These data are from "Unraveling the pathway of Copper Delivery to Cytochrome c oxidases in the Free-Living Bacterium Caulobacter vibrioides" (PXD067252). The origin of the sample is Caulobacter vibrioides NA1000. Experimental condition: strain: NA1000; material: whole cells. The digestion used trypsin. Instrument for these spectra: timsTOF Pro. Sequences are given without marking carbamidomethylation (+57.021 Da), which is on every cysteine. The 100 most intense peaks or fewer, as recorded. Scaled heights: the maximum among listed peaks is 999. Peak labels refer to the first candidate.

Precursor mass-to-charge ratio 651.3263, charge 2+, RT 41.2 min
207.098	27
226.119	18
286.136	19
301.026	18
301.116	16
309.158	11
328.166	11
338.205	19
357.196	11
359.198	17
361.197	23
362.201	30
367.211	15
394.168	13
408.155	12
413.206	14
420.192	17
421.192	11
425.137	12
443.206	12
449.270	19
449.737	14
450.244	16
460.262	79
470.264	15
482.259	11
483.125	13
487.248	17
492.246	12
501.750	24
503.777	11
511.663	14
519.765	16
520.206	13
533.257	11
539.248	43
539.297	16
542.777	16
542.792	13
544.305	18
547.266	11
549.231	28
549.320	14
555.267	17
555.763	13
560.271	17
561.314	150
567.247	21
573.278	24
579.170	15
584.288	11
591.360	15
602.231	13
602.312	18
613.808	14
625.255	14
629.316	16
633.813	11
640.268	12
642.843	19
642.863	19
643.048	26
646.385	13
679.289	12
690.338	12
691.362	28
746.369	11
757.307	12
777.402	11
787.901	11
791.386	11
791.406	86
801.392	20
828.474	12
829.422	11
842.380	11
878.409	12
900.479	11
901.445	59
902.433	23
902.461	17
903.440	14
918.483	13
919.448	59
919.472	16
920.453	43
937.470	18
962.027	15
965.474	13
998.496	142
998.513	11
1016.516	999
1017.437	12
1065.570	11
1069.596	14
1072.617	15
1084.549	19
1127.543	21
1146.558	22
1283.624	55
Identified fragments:
361.197	y2
460.262	y3
561.314	y4
791.406	y6
919.472	y7
1016.516	y8
573.278	y9++
286.136	b3
842.380	b8
1127.543	b10
901.445	y7-H2O
902.433	y7-NH3
998.513	y8-H2O
613.808	y10-H2O++
226.119	int PQ
903.440	y7-NH3 13C
Call: GVEPQTETVWR [0.99]
Mods: none
Monoisotopic mass: 1300.6412 Da
Precursor mass error: -2.4 ppm
Matched intensity: 50%
Backbone bonds with an ion: 8 of 10
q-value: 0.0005
From protein: Elongation factor G (fusA, B8H414)